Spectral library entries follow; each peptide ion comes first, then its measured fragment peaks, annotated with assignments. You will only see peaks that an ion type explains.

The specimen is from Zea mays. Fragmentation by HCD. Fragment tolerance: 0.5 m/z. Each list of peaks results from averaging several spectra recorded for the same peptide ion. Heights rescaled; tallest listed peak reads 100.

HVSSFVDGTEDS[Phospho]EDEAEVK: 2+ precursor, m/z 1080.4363
129.09 / 13 = y1-H2O | 147.04 / 14 = y1
209.19 / 96 = a2 | 229.28 / 6 = y2-NH3
237.18 / 100 = b2 | 246.14 / 29 = y2
324.16 / 17 = b3 | 357.22 / 10 = y3-H2O
375.19 / 8 = y3 | 393.12 / 8 = b4-H2O
411.16 / 11 = b4 | 446.25 / 18 = y4
447.28 / 6 = y4 isotope | 530.29 / 10 = a5
540.28 / 21 = b5-H2O | 541.31 / 6 = b5-H2O isotope
558.29 / 20 = b5 | 575.29 / 16 = y5
629.34 / 15 = a6 | 639.37 / 7 = b6-H2O
657.30 / 21 = b6 | 772.44 / 34 = b7
773.32 / 6 = b7 isotope | 808.79 / 8 = b15-H3PO4^2+
869.81 / 7 = y16-H3PO4^2+ | 888.46 / 11 = y8-H3PO4
930.44 / 10 = b9 | 986.35 / 10 = y8
1031.65 / 50 = prec-H3PO4^2+ | 1059.54 / 10 = b10
1101.43 / 6 = y9 | 1174.51 / 6 = b11
1290.62 / 21 = y12-H3PO4 | 1291.57 / 6 = y12-H3PO4 isotope
Confidence: 99%

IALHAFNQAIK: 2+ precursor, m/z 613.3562
129.36 / 50 = y1-H2O | 147.19 / 44 = y1
260.24 / 11 = y2 | 331.23 / 12 = y3
407.36 / 22 = a4 | 435.42 / 20 = b4
464.93 / 100 = y8^2+ | 506.45 / 19 = b5
521.48 / 26 = y9^2+ | 573.40 / 15 = y5
604.69 / 15 = prec-H2O^2+ | 720.58 / 37 = y6
721.60 / 9 = y6 isotope | 767.45 / 17 = b7
791.53 / 85 = y7 | 792.54 / 27 = y7 isotope
895.54 / 26 = b8 | 911.55 / 11 = y8-NH3
928.65 / 35 = y8 | 929.71 / 14 = y8 isotope
966.65 / 34 = b9
Confidence: 99%

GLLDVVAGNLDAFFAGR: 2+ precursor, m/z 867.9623
171.10 / 31 = b2 | 498.27 / 26 = b5
569.30 / 12 = a6 | 668.30 / 48 = y6
1010.47 / 16 = y9 | 1011.48 / 10 = y9 isotope
1138.54 / 100 = y11 | 1139.56 / 60 = y11 isotope
1237.59 / 64 = y12 | 1238.57 / 51 = y12 isotope
1336.67 / 11 = y13 | 1337.69 / 9 = y13 isotope
1451.71 / 11 = y14
Confidence: 99%

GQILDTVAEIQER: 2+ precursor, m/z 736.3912
169.04 / 25 = b2-NH3 | 175.13 / 12 = y1
186.11 / 100 = b2 | 299.20 / 39 = b3
304.21 / 6 = y2 | 384.32 / 3 = a4
412.31 / 5 = b4 | 415.20 / 5 = y3-NH3
432.30 / 13 = y3 | 528.36 / 3 = y4-NH3
545.36 / 20 = y4 | 546.36 / 3 = y4 isotope
628.50 / 4 = b6 | 674.41 / 22 = y5
675.52 / 7 = y5 isotope | 709.54 / 4 = b7-H2O
745.49 / 77 = y6 | 746.49 / 18 = y6 isotope
844.54 / 33 = y7 | 845.54 / 9 = y7 isotope
899.60 / 7 = a9 | 927.59 / 21 = b9
945.59 / 49 = y8 | 946.58 / 17 = y8 isotope
1042.63 / 10 = y9-H2O | 1060.65 / 84 = y9
1061.60 / 27 = y9 isotope | 1155.64 / 8 = y10-H2O
1173.71 / 64 = y10 | 1174.69 / 28 = y10 isotope
1280.72 / 5 = b12-NH3 | 1286.79 / 18 = y11
1287.80 / 8 = y11 isotope
Confidence: 99%

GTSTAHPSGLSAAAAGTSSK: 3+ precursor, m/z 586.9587
147.14 / 21 = y1 | 228.23 / 10 = b3-H2O
234.20 / 16 = y2 | 321.25 / 23 = y3
422.33 / 16 = y4 | 479.34 / 69 = y5
480.49 / 19 = y5 isotope | 525.40 / 22 = b12-H2O^2+
527.37 / 13 = a6 | 534.44 / 12 = b12^2+ or y18^3+
550.40 / 90 = y6 | 551.46 / 29 = y6 isotope
555.36 / 26 = b6 | 561.00 / 14 = b13-H2O^2+
621.44 / 100 = y7 | 622.38 / 23 = y7 isotope
692.48 / 74 = y8 | 693.43 / 16 = y8 isotope
763.49 / 24 = y9 | 796.53 / 12 = b9
801.20 / 25 = y18^2+ | 850.52 / 22 = y10
909.55 / 26 = b10 | 978.57 / 31 = b11-H2O
979.56 / 11 = b11-H2O isotope | 996.58 / 22 = b11
1049.59 / 11 = b12-H2O | 1067.61 / 21 = b12
1204.67 / 23 = y14
Confidence: 99%

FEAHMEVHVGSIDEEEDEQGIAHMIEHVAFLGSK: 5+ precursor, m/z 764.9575
147.14 / 42 = y1 | 249.15 / 40 = a2
277.27 / 39 = b2 | 291.19 / 40 = y3
404.37 / 34 = y4 | 485.25 / 35 = b4
491.52 / 78 = b8^2+ | 617.14 / 34 = y17-H2O^3+
622.49 / 77 = y6 | 623.55 / 40 = y6 isotope
684.79 / 34 = y12^2+ | 727.08 / 88 = b13^2+
791.67 / 100 = b14^2+ | 844.33 / 58 = b7
845.38 / 35 = b7 isotope | 856.19 / 81 = b15^2+
858.47 / 55 = y8 | 866.60 / 75 = y23^3+
920.73 / 37 = b16^2+ | 977.71 / 52 = b17^2+
982.49 / 36 = y18-H2O^2+ or b26-H2O^3+ | 987.54 / 32 = y9
988.77 / 37 = b26^3+ | 991.80 / 38 = y18^2+
Confidence: 99%